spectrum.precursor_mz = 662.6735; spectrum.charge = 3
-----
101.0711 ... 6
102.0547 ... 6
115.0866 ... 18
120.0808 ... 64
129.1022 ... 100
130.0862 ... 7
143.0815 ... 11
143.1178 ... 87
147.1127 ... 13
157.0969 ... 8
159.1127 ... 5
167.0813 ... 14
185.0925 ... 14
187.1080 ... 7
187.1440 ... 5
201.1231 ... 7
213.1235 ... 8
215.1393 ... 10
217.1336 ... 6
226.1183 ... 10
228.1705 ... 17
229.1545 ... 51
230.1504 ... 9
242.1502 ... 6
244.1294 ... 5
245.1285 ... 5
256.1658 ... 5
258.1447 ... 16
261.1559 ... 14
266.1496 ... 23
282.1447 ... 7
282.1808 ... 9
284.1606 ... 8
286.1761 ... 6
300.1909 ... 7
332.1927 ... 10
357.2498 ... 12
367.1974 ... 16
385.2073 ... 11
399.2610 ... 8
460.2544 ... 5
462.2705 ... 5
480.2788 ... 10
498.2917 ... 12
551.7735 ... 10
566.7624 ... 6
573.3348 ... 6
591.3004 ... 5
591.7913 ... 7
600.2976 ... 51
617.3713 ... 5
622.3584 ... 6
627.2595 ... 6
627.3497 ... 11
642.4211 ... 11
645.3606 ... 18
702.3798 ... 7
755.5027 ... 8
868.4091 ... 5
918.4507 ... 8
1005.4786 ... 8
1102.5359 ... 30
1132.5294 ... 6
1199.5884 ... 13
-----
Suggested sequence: AAPSVTLFPPSSEELQANK (prob. 0.90)
Elemental formula: C88H140N22O30; Bond coverage: 11 of 18
Annotation: 147.1127 [y1 +K]; 261.1559 [y2 +N]; 332.1927 [y3 +A]; 460.2544 [y4 +Q]; 573.3348 [y5 +L]; 702.3798 [y6 +E]; 918.4507 [y8 +SE]; 1005.4786 [y9 +S]; 1102.5359 [y10 +P]; 551.7735 [y10²⁺]; 1199.5884 [y11 +P]; 600.2976 [y11²⁺]; 143.0815 [b2 +AA]; 129.1022 [y1-H2O]; 130.0862 [y1-NH3]; 244.1294 [y2-NH3]; 622.3584 [b7-H2O]; 115.0866 [a2]; 266.1496 [int(PSV-H2O)]; 282.1447 [int(PPS)]; 284.1606 [int(PSV)]; 385.2073 [int(PSVT)]; 498.2917 [int(PSVTL)]; 627.2595 [int(PPSSEE)]; 645.3606 [int(PSVTLF)]; 101.0711 [immonium Q]; 102.0547 [immonium E]; 120.0808 [immonium F]

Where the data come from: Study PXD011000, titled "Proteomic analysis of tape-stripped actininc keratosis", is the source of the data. Sample source (organism): Homo sapiens. The sample: material: skin stratum corneum (tape strip); clinical group: actinic keratosis lesion. The proteins had been digested by trypsin. Acquired on Q Exactive with HCD.